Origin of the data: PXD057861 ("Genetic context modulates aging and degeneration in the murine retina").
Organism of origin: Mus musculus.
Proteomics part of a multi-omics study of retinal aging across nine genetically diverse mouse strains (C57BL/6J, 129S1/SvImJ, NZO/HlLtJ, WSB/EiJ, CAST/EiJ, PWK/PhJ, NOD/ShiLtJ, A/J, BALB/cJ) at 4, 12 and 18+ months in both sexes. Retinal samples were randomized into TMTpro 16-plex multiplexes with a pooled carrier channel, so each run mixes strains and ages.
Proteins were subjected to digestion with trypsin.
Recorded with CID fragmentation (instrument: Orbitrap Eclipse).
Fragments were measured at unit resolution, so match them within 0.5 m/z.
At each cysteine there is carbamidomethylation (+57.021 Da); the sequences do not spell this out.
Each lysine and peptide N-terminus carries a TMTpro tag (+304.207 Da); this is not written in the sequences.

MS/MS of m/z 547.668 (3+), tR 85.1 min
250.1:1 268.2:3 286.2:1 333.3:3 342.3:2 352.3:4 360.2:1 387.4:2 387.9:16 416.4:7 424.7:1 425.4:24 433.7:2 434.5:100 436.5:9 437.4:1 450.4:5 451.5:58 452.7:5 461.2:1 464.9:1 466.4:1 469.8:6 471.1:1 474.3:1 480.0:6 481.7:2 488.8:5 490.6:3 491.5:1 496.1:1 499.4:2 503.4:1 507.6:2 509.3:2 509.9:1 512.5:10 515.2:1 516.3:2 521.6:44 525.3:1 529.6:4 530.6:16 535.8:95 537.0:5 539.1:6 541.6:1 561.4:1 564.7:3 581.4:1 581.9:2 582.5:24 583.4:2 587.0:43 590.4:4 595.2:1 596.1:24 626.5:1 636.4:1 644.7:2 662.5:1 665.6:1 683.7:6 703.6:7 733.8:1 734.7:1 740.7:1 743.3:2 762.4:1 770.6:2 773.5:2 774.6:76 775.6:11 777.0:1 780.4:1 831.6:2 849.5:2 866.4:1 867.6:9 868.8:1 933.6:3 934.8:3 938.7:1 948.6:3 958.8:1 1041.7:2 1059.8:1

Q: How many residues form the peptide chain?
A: The peptide is 10 residues long.

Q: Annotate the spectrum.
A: y3^2+ (342.3), b5^2+ (387.9), y5-H2O^2+ (425.4), y5^2+ (434.5), b6^2+ (436.5), y1 (451.5), y6^2+ (469.8), b7^2+ (480.0), b8-H2O^2+ (521.6), b8^2+ (530.6), y2 (582.5), y2 M+1 (583.4), b9-H2O^2+ (587.0), b3 (590.4), b9^2+ (596.1), b4 (703.6), y4 (770.6), b5 (774.6), b5 M+1 (775.6), y5 (867.6), y5 M+1 (868.8)

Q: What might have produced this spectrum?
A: {"ITALAPSTMK": "99%"}

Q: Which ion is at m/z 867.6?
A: The identity of the m/z 867.6 peak is y5: the last 5 residues (PSTMK), charge 1+.

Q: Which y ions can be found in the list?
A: y1, y2, y3, y4, y5 and y6.